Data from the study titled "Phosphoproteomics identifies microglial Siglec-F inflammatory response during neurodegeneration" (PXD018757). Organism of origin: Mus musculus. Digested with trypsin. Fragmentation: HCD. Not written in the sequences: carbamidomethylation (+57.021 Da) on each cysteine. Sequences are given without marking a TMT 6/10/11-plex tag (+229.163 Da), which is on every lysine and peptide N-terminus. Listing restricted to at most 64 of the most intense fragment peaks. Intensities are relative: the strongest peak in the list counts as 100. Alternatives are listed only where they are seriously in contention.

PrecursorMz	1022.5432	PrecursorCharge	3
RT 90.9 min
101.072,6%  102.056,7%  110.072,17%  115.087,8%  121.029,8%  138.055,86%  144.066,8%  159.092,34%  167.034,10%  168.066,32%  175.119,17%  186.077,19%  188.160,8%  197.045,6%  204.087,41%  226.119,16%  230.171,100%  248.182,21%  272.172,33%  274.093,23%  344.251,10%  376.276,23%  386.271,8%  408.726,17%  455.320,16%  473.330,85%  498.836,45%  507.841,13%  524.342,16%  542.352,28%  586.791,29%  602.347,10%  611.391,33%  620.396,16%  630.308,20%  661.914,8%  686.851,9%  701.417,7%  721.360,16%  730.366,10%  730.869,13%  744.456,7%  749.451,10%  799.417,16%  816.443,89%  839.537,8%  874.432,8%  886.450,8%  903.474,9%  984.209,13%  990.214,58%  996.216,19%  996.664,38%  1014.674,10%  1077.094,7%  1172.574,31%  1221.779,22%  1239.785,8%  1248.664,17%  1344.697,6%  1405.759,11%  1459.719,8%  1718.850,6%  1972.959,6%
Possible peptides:
  RSEVDSPGDSLSWTPQPKS(ph)PK (95%)
  RSEVDSPGDSLSWT(ph)PQPKSPK (5%)
These differ only in where the modification sits.
Elemental formula: C123[13C]12H217N31[15N]3O44P
Calculated monoisotopic mass: 3064.5839 Da
Share of listed intensity explained: 56%
Cleavages seen: 11 of 20
Annotated peaks (top candidate): 101.07 -> immonium Q, 102.06 -> immonium E, 159.09 -> immonium W, 226.12 -> internal-PQ, 230.17 -> whole tag, 376.28 -> y1, 386.27 -> b1, 408.73 -> b5^2, 455.32 -> y2-H2O, 473.33 -> y2, 498.84 -> y5-H3PO4^2, 542.35 -> y3-H3PO4, 586.79 -> b9^2, 602.35 -> b3, 611.39 -> y7-H3PO4^2, 630.31 -> b10^2, 661.91 -> y8-H3PO4^2, 686.85 -> b11^2, 701.42 -> b4, 721.36 -> b12-H2O^2, 730.37 -> b12^2, 730.87 -> b12^2 M+1, 799.42 -> b5-NH3, 816.44 -> b5, 886.45 -> b6-NH3, 903.47 -> b6, 996.66 -> y5-H3PO4, 1172.57 -> b9, 1221.78 -> y7-H3PO4, 1459.72 -> b12